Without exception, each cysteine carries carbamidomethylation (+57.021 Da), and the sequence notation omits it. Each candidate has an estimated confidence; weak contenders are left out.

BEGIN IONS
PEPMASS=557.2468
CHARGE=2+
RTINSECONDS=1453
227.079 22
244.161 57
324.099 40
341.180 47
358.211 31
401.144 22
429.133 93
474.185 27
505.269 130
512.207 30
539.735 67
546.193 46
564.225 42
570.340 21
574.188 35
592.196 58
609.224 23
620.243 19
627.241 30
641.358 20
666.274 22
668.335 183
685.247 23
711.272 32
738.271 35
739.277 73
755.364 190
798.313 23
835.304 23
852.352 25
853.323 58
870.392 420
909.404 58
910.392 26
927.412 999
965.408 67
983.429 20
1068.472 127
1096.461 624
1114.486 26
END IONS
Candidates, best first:
* WGDSYFNPK - 99%
Molecular formula: C53H68N12O15; Precursor mass error: -12.3 ppm; Cleavages seen: 6 of 8; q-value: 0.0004; Protein: Elongation factor 2 (PDIGIT_LOCUS278, A0A9W4XJB9); Position in protein: 246-254; Measured neutral mass: 1112.479 Da; Order not shown by the fragments: F6-N7, P8-K9
Peaks accounted for:
* 244.16 = y2
* 505.27 = y4
* 668.34 = y5
* 755.36 = y6
* 870.39 = y7
* 927.41 = y8
* 609.22 = b5
* 341.18 = y3-NH3
* 909.40 = y8-H2O
* 910.39 = y8-NH3
* 512.21 = internal-SYFN

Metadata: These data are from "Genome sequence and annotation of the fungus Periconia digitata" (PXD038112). The biological source of the sample is Periconia digitata. Recorded for this sample: strain: Y3 (CNCM I-4278); material: mycelium. Digest: trypsin. The instrument in this experiment was timsTOF Pro.